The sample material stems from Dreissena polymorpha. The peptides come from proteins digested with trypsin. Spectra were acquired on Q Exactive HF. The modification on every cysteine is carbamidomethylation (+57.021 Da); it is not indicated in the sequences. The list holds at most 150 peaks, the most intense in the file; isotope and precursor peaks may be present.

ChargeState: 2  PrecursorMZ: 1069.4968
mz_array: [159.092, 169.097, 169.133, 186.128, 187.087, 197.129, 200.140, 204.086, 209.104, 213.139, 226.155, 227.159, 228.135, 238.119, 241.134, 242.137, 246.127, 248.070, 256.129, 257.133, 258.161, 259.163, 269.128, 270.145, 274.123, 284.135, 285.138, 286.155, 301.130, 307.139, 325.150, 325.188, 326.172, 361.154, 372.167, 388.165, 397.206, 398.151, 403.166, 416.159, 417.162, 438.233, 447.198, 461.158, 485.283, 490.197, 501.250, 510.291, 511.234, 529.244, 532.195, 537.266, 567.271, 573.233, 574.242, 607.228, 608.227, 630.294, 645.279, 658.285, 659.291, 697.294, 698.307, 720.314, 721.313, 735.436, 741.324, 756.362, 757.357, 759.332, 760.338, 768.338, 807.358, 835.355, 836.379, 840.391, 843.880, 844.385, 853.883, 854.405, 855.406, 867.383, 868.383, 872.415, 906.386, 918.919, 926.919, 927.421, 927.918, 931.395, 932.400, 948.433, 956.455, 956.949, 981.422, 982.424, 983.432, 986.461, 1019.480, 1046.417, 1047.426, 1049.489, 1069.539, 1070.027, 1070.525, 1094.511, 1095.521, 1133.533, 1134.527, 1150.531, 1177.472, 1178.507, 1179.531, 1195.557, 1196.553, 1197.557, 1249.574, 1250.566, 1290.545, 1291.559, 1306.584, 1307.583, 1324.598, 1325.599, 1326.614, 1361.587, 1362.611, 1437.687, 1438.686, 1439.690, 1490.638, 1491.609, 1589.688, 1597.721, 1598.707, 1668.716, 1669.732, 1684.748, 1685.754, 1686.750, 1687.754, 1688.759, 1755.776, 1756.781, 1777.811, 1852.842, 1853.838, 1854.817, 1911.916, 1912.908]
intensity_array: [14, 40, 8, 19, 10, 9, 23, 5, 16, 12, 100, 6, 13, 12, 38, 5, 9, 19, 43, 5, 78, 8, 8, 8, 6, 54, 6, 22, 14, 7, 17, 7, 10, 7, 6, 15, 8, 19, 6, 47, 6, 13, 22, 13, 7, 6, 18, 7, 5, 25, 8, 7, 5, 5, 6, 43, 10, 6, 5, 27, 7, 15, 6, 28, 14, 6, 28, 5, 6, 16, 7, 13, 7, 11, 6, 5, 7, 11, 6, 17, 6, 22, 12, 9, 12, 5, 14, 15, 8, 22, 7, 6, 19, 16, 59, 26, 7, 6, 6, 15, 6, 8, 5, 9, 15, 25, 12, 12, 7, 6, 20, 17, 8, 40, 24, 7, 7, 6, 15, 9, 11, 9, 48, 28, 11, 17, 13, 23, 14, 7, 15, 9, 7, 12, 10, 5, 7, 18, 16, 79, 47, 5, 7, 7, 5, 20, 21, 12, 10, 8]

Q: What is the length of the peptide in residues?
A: It has 18 residues.

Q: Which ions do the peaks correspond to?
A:
- y3 +HAG, 284.135
- y4 +Y, 447.198
- y5 +C, 607.228
- y6 +L, 720.314
- y7 +F, 867.383
- y8 +N, 981.422
- y9 +I, 1094.511
- y10 +T, 1195.557
- y11 +E, 1324.598
- y12 +I, 1437.687
- y13 +C, 1597.721
- y14 +S, 1684.748
- y15 +A, 1755.776
- y16 +P, 1852.842
- y16^2, 926.919
- b2 +WV, 286.155
- y11-H2O, 1306.584
- a2, 258.161
- int. PAS-H2O, 238.119
- int. PAS, 256.129
- int. SCI, 361.154
- int. YHA, 372.167
- int. CIE, 403.166
- int. PASC, 416.159
- int. CYH, 461.158
- int. SCIE, 490.197
- int. PASCI, 529.244
- int. CYHA, 532.195
- int. LCYH, 574.242
- int. PASCIE, 658.285
- immonium W, 159.092
- int. PAS+i, 257.133
- a2+i, 259.163
- y3+i, 285.138
- int. PASC+i, 417.162
- y5+i, 608.227
- int. PASCIE+i, 659.291
- y6+i, 721.313
- y7+i, 868.383
- y16^2+i, 927.421
- y16^2+2i, 927.918
- y8+i, 982.424
- y8+2i, 983.432
- y9+i, 1095.521
- y10+i, 1196.553
- y10+2i, 1197.557
- y11-H2O+i, 1307.583
- y11+i, 1325.599
- y12+i, 1438.686
- y12+2i, 1439.690
- y14+i, 1685.754
- y15+i, 1756.781
- y16+i, 1853.838

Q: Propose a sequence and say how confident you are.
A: WVPASCIETINFLCYHAG (0.99)

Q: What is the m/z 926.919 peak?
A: The ion at m/z 926.919 is y16^2, corresponding to the last 16 residues (PASCIETINFLCYHAG), charge 2+.